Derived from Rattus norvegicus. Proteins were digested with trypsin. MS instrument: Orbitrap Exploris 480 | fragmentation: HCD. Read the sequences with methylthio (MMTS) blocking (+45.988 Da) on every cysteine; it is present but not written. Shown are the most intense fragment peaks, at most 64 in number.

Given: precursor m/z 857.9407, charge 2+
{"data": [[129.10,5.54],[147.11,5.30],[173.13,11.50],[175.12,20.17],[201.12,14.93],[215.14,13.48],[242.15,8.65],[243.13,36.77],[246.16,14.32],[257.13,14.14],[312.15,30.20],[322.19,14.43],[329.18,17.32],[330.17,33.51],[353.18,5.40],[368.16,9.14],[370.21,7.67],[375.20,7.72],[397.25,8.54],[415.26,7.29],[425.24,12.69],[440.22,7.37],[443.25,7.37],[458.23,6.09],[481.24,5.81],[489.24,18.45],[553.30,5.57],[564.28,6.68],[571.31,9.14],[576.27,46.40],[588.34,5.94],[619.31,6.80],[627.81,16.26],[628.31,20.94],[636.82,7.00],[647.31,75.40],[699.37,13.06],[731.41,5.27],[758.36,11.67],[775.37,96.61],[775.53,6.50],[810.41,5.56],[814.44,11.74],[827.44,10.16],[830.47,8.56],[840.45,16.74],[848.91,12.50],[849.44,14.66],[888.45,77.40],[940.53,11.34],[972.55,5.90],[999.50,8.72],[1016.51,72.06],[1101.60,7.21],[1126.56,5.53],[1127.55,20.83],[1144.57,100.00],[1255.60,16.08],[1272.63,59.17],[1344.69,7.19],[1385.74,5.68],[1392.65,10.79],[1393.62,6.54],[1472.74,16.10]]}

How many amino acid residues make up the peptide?
The peptide is 15 residues long.

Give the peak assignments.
{"y1 +R": 175.12, "y2 +A": 246.16, "y3 +E": 375.20, "y4 +N": 489.24, "y5 +S": 576.27, "y6 +A": 647.31, "y7 +Q": 775.37, "y8 +L": 888.45, "y9 +Q": 1016.51, "y10 +Q": 1144.57, "y11 +Q": 1272.63, "y11²⁺": 636.82, "y12 +L": 1385.74, "y13 +S": 1472.74, "b2 +LE": 243.13, "b3 +S": 330.17, "b4 +L": 443.25, "b5 +Q": 571.31, "b6 +Q": 699.37, "b7 +Q": 827.44, "b8 +L": 940.53, "y9-NH3": 999.50, "y10-H2O": 1126.56, "y10-NH3": 1127.55, "y10-NH3²⁺": 564.28, "y11-NH3": 1255.60, "y11-H2O²⁺": 627.81, "y11-NH3²⁺": 628.31, "b3-H2O": 312.15, "b4-H2O": 425.24, "b5-H2O": 553.30, "b7-NH3": 810.41, "a2": 215.14, "a4": 415.26, "prec-NH3²⁺": 849.44, "internal SL-CO": 173.13, "internal SL": 201.12, "internal LQ": 242.15, "internal QQ": 257.13, "internal SLQ": 329.18, "internal LQQ": 370.21, "internal ESLQ": 458.23}

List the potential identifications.
LESLQQQLQASNEAR (firm)

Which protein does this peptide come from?
Nuclear mitotic apparatus protein 1 (Numa1, F1LW91), residues 611 to 625.